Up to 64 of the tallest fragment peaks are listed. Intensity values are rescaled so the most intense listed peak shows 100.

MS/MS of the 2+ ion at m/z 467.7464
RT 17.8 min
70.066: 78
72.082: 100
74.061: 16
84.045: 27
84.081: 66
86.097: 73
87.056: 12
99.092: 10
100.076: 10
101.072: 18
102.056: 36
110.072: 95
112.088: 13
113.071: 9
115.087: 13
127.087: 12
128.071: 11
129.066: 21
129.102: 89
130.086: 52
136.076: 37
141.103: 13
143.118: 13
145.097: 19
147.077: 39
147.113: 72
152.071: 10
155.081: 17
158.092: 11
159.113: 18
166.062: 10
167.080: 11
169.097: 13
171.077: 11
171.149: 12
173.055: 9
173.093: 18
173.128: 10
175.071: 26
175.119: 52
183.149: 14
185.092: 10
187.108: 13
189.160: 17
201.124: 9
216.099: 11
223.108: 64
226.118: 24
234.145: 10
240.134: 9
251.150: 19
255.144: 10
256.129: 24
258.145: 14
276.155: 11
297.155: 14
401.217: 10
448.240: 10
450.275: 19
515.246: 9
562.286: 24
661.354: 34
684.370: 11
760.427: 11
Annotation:
* 147.113 = y1
* 276.155 = y2
* 448.240 = y4
* 562.286 = y5
* 661.354 = y6
* 760.427 = y7
* 175.071 = b2
* 129.102 = y1-H2O
* 130.086 = y1-NH3
* 258.145 = y2-H2O
* 256.129 = b3-H2O
* 147.077 = a2
* 72.082 = imm(V)
* 74.061 = imm(T)
* 84.045 = imm(E-H2O)
* 84.081 = imm(K-NH3)
* 87.056 = imm(N)
* 102.056 = imm(E)
Peptide call: SSVVNTAEK
Estimated confidence: high, 99%
PTMs: none
Molecular formula: C38H67N11O16
Calculated monoisotopic mass: 933.4767 Da
Share of listed intensity explained: 42%
Cleavages seen: 6 of 8
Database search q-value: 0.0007
Neutral mass: 933.478 Da
Residues the ladder does not order: T6-A7

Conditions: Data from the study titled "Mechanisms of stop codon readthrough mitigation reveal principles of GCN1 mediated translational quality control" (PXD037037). Species listed for the study: Caenorhabditis elegans and Homo sapiens. Peptides were produced with trypsin as the protease. Fragmentation by HCD; spectra measured on Q Exactive HF.